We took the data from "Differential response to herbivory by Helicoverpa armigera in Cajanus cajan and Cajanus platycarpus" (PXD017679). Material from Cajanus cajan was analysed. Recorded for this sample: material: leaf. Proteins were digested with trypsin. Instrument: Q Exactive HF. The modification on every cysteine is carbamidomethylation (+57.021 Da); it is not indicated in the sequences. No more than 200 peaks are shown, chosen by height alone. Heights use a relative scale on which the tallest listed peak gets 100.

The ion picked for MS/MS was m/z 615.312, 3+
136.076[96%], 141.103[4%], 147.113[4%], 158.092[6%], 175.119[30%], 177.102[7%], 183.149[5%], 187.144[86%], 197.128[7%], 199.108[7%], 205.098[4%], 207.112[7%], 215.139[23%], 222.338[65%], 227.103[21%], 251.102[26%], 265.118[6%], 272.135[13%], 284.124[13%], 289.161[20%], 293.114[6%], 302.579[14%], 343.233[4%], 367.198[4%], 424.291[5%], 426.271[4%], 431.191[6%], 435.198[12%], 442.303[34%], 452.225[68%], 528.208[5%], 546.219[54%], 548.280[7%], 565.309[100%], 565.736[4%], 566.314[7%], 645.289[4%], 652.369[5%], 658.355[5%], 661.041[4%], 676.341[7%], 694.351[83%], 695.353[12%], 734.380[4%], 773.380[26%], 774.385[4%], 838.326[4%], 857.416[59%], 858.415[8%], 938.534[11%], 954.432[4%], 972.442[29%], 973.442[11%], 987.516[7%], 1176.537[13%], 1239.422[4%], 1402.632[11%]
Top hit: TIKVPEGFDYELYNR (confidence 0.99)
Modifications: none
Molecular formula: C85H126N20O26
Theoretical neutral mass: 1842.9152 Da
Precursor neutral mass: 1842.914 Da
Peak assignments:
- 136.076: immonium Y
- 158.092: y1-17
- 175.119: y1
- 177.102: GF-28 internal
- 187.144: a2
- 197.128: b2-18
- 199.108: PE-28 internal
- 205.098: GF internal
- 215.139: b2
- 227.103: PE internal
- 265.118: YE-28 internal
- 272.135: y2-17
- 284.124: PEG internal
- 289.161: y2
- 293.114: YE internal
- 343.233: b3
- 424.291: b4-18
- 431.191: PEGF internal
- 435.198: y3-17
- 442.303: b4
- 452.225: y3
- 546.219: PEGFD internal
- 548.280: y4-17
- 565.309: y4
- 566.314: y4 M+1
- 676.341: y5-18
- 694.351: y5
- 695.353: y5 M+1
- 857.416: y6
- 858.415: y6 M+1
- 954.432: y7-18
- 972.442: y7
- 973.442: y7 M+1
- 987.516: b9
- 1176.537: y9
- 1402.632: y11